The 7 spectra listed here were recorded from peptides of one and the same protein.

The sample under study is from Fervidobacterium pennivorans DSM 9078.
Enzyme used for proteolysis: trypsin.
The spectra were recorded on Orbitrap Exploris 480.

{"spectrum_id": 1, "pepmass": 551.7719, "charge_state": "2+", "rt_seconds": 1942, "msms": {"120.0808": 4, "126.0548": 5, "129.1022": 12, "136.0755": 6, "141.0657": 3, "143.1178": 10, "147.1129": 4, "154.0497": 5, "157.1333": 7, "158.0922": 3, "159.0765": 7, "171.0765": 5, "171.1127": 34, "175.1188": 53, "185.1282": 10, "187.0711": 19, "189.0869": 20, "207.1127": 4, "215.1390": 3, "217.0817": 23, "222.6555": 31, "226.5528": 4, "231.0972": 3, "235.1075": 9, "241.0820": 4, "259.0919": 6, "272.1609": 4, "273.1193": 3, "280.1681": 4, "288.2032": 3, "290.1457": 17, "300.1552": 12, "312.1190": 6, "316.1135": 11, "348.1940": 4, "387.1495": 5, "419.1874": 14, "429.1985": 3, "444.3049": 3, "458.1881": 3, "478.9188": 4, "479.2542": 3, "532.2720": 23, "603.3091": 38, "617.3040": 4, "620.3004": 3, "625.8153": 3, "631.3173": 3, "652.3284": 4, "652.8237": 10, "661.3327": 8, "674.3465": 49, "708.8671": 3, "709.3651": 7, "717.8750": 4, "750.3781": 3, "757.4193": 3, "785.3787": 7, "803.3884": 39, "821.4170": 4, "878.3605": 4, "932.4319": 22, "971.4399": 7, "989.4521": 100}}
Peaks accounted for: 175.1188 y1+ +R, 290.1457 y2+ +D, 419.1874 y3+ +E, 532.2720 y4+ +L, 603.3091 y5+ +A, 674.3465 y6+ +A, 803.3884 y7+ +E, 932.4319 y8+ +E, 989.4521 y9+ +G, 171.1127 b2+ +IG, 300.1552 b3+ +E, 429.1985 b4+ +E, 158.0922 y1-NH3+, 273.1193 y2-NH3+, 785.3787 y7-H2O+, 971.4399 y9-H2O+, 143.1178 a2+, 272.1609 a3+, 157.1333 internal AL-CO, 159.0765 internal GE-CO, 185.1282 internal AL, 187.0711 internal GE, 231.0972 internal EE-CO, 241.0820 internal EE-H2O, 259.0919 internal EE, 316.1135 internal GEE, 387.1495 internal GEEA
Sequences that fit:
1. IGEEAALEDR (99%)

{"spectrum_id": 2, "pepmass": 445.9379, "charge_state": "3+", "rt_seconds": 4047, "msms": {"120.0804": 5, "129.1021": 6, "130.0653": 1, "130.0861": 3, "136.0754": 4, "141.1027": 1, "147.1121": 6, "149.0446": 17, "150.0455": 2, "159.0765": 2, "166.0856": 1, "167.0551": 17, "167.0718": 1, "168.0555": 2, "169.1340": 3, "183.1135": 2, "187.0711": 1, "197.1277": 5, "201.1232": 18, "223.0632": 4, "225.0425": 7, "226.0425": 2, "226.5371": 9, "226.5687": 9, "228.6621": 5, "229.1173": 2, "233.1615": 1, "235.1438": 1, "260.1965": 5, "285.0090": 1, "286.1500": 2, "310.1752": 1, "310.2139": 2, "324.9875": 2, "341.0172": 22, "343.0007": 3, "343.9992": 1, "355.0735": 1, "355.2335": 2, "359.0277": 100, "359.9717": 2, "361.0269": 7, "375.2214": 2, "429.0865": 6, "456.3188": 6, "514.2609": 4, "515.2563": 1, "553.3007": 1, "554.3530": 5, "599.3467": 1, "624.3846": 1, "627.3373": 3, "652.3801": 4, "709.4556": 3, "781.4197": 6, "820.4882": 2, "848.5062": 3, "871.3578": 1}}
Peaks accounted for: 147.1121 y1+ +K, 260.1965 y2+ +L, 456.3188 y4+ +PV, 228.6621 y4++, 709.4556 y7+ +PGV, 355.2335 y7++, 554.3530 y10++ +ERI, 229.1173 b2+ +DI, 514.2609 b4+ +ER, 627.3373 b5+ +I, 781.4197 b7+ +PG, 129.1021 y1-H2O+, 130.0861 y1-NH3+, 201.1232 a2+, 599.3467 a5+
Sequences that fit:
1. DIERIPGVPVLK (99%)

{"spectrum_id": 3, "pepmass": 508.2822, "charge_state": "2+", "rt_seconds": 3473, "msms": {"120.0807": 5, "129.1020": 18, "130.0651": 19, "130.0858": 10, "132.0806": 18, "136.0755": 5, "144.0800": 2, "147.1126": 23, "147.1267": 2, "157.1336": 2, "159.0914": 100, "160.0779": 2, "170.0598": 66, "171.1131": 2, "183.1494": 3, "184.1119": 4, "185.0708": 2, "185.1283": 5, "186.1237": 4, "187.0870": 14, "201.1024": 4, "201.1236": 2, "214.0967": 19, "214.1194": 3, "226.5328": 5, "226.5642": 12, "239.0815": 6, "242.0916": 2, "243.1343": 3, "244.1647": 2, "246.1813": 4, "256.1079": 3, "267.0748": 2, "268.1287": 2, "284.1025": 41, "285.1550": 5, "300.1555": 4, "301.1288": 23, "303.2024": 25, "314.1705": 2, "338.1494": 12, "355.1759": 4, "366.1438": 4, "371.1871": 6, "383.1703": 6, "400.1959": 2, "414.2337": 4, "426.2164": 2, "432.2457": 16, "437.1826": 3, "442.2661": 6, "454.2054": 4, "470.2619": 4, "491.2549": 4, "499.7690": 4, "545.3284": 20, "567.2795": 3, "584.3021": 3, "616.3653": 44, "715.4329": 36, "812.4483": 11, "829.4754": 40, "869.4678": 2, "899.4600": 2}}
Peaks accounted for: 147.1126 y1+ +K, 246.1813 y2+ +V, 303.2024 y3+ +G, 432.2457 y4+ +E, 545.3284 y5+ +L, 616.3653 y6+ +A, 715.4329 y7+ +V, 829.4754 y8+ +N, 301.1288 b2+ +WN, 400.1959 b3+ +V, 129.1020 y1-H2O+, 130.0858 y1-NH3+, 414.2337 y4-H2O+, 812.4483 y8-NH3+, 284.1025 b2-NH3+, 383.1703 b3-NH3+, 454.2054 b4-NH3+, 499.7690 precursor-NH3++, 157.1336 internal AL-CO, 171.1131 internal VA, 185.1283 internal AL, 186.1237 internal NV-CO, 214.1194 internal NV, 243.1343 internal LE, 285.1550 internal NVA, 300.1555 internal LEG, 314.1705 internal ALE, 159.0914 immonium W
Sequences that fit:
1. WNVALEGVK (99%)

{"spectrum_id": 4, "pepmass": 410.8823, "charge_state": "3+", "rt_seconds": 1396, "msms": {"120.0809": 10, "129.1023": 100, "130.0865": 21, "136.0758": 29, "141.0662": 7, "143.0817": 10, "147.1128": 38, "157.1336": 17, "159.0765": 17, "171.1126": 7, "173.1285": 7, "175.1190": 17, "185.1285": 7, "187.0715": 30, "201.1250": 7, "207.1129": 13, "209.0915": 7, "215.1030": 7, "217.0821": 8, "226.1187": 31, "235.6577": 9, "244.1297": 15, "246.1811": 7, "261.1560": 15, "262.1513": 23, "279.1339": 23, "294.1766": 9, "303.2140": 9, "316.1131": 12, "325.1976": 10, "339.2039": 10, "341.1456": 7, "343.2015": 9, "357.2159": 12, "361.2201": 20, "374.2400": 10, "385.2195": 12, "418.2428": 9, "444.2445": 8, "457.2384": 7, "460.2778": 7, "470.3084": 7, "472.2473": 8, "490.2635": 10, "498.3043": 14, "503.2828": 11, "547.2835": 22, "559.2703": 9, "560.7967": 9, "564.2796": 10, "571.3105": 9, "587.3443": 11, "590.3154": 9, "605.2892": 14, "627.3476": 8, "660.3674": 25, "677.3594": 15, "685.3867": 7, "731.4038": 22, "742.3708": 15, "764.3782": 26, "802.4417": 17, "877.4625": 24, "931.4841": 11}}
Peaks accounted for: 147.1128 y1+ +K, 303.2140 y2+ +R, 418.2428 y3+ +D, 547.2835 y4+ +E, 660.3674 y5+ +L, 731.4038 y6+ +A, 802.4417 y7+ +A, 931.4841 y8+ +E, 171.1126 b2+ +IG, 129.1023 y1-H2O+, 130.0865 y1-NH3+, 457.2384 y8-H2O++, 316.1131 internal GEE
Sequences that fit:
1. IGEEAALEDRK (99%)

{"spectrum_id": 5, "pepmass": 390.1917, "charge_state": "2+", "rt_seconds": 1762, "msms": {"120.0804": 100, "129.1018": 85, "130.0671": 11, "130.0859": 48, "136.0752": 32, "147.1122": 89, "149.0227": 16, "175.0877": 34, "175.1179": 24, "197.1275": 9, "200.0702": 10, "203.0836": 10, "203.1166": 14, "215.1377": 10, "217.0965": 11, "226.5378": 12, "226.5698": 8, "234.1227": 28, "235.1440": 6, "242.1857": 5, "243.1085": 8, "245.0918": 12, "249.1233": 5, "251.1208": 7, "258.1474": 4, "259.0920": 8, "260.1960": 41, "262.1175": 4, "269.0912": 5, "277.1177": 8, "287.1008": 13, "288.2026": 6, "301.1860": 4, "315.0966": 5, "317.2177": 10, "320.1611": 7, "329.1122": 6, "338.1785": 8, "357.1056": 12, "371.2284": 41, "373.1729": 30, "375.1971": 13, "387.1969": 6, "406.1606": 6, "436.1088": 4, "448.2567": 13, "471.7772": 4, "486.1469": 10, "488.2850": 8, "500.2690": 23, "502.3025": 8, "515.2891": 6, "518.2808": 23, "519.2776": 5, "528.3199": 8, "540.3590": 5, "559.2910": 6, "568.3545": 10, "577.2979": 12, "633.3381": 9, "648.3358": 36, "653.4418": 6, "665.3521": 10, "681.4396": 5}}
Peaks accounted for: 147.1122 y1+ +K, 260.1960 y2+ +L, 317.2177 y3+ +G, 448.2567 y4+ +M, 577.2979 y5+ +E, 648.3358 y6+ +A, 203.0836 b2+ +MA, 129.1018 y1-H2O+, 130.0859 y1-NH3+, 242.1857 y2-H2O+, 559.2910 y5-H2O+, 175.0877 a2+
Sequences that fit:
1. MAEMGLK (99%)

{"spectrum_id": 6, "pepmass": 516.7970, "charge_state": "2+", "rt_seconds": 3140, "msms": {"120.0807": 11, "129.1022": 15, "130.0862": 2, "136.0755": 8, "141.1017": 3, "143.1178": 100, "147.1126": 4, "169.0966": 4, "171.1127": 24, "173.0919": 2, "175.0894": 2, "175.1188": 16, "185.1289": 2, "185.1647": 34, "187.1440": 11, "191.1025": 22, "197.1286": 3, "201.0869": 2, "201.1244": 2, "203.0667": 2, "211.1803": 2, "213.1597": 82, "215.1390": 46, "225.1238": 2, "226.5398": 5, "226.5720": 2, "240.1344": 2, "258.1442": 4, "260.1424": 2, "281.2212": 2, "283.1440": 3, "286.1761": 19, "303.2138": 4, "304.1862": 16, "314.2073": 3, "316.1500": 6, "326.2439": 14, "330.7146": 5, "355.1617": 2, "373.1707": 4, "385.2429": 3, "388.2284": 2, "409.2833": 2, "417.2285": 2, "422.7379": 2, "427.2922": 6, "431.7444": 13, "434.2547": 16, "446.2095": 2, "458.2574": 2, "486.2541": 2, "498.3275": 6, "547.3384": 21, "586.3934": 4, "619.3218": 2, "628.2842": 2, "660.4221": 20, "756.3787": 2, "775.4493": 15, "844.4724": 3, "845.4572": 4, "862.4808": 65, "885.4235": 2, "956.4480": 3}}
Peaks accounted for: 175.1188 y1+ +R, 303.2138 y2+ +K, 434.2547 y3+ +M, 547.3384 y4+ +I, 660.4221 y5+ +L, 330.7146 y5++, 775.4493 y6+ +D, 388.2284 y6++, 862.4808 y7+ +S, 431.7444 y7++, 171.1127 b2+ +GI, 258.1442 b3+ +S, 373.1707 b4+ +D, 486.2541 b5+ +L, 417.2285 y3-NH3+, 844.4724 y7-H2O+, 845.4572 y7-NH3+, 422.7379 y7-H2O++, 240.1344 b3-H2O+, 355.1617 b4-H2O+, 143.1178 a2+, 458.2574 a5+, 201.1244 internal IS, 203.0667 internal SD, 260.1424 internal MK, 316.1500 internal ISD
Sequences that fit:
1. GISDLIMKR (99%)

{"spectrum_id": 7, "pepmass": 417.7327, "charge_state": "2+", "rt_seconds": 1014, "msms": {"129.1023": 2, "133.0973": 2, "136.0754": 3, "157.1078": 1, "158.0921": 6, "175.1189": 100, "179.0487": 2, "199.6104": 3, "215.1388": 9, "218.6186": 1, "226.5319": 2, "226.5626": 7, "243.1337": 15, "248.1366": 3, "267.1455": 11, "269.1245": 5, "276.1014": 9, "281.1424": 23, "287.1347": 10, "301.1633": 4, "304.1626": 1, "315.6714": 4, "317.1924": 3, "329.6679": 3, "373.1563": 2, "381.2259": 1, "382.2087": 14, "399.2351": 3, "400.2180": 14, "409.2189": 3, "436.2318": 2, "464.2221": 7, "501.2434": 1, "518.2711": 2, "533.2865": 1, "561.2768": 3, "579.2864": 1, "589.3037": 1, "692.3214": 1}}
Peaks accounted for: 175.1189 y1+ +R, 317.1924 y3+ +AA, 579.2864 y5+ +FD, 518.2711 b4+, 589.3037 b5+ +A, 157.1078 y1-H2O+, 158.0921 y1-NH3+, 561.2768 y5-H2O+, 281.1424 y5-H2O++, 501.2434 b4-NH3+, 409.2189 precursor-NH3++
Sequences that fit:
1. RVFDAAR (95%)

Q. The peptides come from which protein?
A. Cell division protein FtsZ (ftsZ, H9UAH5).

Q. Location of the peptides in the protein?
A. DIERIPGVPVLK (13-24), MAEMGLK (39-45), IGEEAALEDR (86-95), IGEEAALEDRK (86-96), WNVALEGVK (153-161), GISDLIMKR (205-213), RVFDAAR (245-251).

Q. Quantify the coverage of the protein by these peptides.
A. That is 55 of 353 residues, so 16%.